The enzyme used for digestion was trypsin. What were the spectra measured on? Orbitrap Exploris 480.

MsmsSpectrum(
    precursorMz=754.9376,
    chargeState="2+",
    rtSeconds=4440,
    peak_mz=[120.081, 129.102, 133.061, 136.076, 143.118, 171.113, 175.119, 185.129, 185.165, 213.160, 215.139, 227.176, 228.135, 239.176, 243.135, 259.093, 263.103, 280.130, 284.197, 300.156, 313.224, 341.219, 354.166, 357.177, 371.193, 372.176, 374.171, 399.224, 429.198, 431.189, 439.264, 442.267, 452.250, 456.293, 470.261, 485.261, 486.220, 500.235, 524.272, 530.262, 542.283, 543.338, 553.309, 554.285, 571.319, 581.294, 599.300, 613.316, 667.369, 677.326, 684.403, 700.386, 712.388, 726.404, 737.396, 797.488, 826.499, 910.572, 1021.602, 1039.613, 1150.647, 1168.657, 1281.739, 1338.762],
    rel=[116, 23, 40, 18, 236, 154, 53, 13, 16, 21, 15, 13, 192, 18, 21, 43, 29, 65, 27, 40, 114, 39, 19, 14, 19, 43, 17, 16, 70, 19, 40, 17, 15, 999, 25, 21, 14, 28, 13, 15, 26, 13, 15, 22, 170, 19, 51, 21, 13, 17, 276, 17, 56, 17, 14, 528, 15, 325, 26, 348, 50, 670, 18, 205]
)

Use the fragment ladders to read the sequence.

The neutral mass is 1507.861 Da for the 2+ precursor at m/z 754.9376.

Reading from the C-terminal end, the y series starts at water plus a proton (19.018):
y1 175.119: +156.101 = R
y 456.293: +281.174 = residues not identified by this step
y 571.319: +115.026 = D
y 684.403: +113.084 = L/I
y 797.488: +113.085 = L/I
y 910.572: +113.084 = L/I
y 1039.613: +129.041 = E
y 1168.657: +129.044 = E
y 1281.739: +113.082 = L/I
y 1338.762: +57.023 = G
Last y -> MH+ (whole peptide): 170.11 = possibly A + V, or G + L/I (order not shown)

b series read N-terminus first; origin at a proton (1.007):
b2 171.113: +170.106 = possibly A + V, or G + L/I (order not shown)
b3 228.135: +57.022 = G
b4 341.219: +113.084 = L/I
b5 470.261: +129.042 = E
b6 599.300: +129.039 = E
b7 712.388: +113.088 = L/I

These singly charged ions give only part of the sequence: [gap 170.106]GLEELLLD[gap 281.174]R. L = Leu or Ile.

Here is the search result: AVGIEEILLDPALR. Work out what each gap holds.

AV accounts for the 170.106 gap (calc. 170.106).
PAL accounts for the 281.174 gap (calc. 281.174).
Calculated mass 1507.861 Da; observed 1507.861 Da.

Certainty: secure, 99%
Matched peaks:
143.118,a2
171.113,b2
175.119,y1
185.129,AL internal
215.139,IE-28 internal
227.176,IL internal
228.135,b3
243.135,IE internal
259.093,EE internal
300.156,GIE internal
313.224,a4
341.219,b4
354.166,IEE-18 internal
372.176,IEE internal
399.224,VGIE internal
429.198,GIEE internal
439.264,y4-17
442.267,a5
452.250,b5-18
456.293,y4
470.261,b5
485.261,IEEI internal
553.309,y5-18
571.319,y5
581.294,b6-18
599.300,b6
684.403,y6
712.388,b7
797.488,y7
910.572,y8
1021.602,y9-18
1039.613,y9
1168.657,y10
1281.739,y11
1338.762,y12